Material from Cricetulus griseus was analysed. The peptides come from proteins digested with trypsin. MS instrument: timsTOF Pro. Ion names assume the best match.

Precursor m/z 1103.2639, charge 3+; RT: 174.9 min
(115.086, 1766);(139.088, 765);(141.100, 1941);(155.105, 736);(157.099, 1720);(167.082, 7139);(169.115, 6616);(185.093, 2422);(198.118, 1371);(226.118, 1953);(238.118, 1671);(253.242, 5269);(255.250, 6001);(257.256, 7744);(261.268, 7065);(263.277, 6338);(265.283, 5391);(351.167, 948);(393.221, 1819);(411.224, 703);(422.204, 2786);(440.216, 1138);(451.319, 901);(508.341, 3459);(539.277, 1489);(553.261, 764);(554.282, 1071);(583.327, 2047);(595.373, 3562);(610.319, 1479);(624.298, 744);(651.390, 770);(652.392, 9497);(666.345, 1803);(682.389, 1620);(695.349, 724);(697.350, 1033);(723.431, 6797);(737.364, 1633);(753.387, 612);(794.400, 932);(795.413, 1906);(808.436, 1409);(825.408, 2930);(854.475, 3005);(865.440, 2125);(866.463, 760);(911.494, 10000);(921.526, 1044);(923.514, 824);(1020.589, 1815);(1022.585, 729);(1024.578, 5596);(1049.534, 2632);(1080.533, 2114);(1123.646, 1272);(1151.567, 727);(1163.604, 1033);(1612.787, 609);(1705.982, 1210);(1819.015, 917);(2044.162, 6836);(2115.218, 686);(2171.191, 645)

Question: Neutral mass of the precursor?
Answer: That works out to 3306.770 Da: (m/z − 1.00728) × 3.

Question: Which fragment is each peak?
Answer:
451.319	y1
508.341	y2
595.373	y3
652.392	y4
723.431	y5
854.475	y6
911.494	y7
1024.578	y8
1123.646	y9
1705.982	y14
2044.162	y17
1022.585	y17(2+)
2115.218	y18
185.093	b2
440.216	b5
1049.534	b11
167.082	b2-H2O
351.167	b4-H2O
422.204	b5-H2O
157.099	a2
226.118	int. PQ
411.224	int. PAEL
553.261	int. PSAPAE
583.327	int. PVC[Carbamidomethyl]LL
610.319	int. PAELQA

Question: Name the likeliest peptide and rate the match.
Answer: [Acetyl]-AAPSAPAELQASGAPQLPVC[Carbamidomethyl]LLVLGMAGSGK[TMTpro] [99%]

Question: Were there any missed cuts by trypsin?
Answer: Zero.